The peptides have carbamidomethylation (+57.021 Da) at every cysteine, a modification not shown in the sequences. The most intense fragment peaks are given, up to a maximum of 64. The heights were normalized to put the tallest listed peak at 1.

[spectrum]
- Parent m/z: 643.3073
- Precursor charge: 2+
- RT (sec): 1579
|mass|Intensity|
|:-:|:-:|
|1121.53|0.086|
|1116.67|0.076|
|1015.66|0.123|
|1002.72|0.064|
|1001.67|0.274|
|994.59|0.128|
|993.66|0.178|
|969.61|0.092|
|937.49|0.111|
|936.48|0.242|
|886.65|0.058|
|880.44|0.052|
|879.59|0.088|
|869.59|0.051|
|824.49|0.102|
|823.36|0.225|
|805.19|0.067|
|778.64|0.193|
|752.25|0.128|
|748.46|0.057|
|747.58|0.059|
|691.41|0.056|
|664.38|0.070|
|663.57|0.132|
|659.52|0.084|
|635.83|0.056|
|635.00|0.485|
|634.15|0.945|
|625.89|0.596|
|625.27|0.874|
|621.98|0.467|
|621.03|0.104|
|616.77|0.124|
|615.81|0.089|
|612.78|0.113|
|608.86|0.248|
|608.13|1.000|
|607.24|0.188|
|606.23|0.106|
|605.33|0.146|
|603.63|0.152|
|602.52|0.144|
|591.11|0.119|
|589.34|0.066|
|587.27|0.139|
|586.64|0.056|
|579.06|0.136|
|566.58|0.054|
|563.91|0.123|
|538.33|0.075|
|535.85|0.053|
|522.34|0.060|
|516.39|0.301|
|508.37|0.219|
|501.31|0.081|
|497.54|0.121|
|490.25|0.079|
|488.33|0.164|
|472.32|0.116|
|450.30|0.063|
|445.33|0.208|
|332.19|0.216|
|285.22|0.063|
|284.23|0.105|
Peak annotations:
445.33: y4
516.39: y5
663.57: y6
778.64: y7
879.59: y8
993.66: y10
497.54: y10++
579.06: y11++
508.37: b5
490.25: b5-H2O
605.33: b6-H2O
752.25: b7-H2O
823.36: b8-H2O
1121.53: b11-H2O
332.19: y3 or b3-H2O
936.48: y9 or b9-H2O
634.15: parent-H2O++
664.38: y6 M+1
824.49: b8-H2O M+1
880.44: y8 M+1
994.59: y10 M+1
Peptide call: EYGGTDFAINAK
Reliability: confident
Backbone bonds with an ion: 7 of 11 | Observed mass: 1284.600 Da

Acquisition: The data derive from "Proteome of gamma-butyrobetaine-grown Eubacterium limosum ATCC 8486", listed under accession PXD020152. Sample origin: Eubacterium limosum. The peptides come from proteins digested with trypsin. MS instrument: Orbitrap Fusion. Low-resolution MS/MS; allow 0.5 m/z on fragment masses.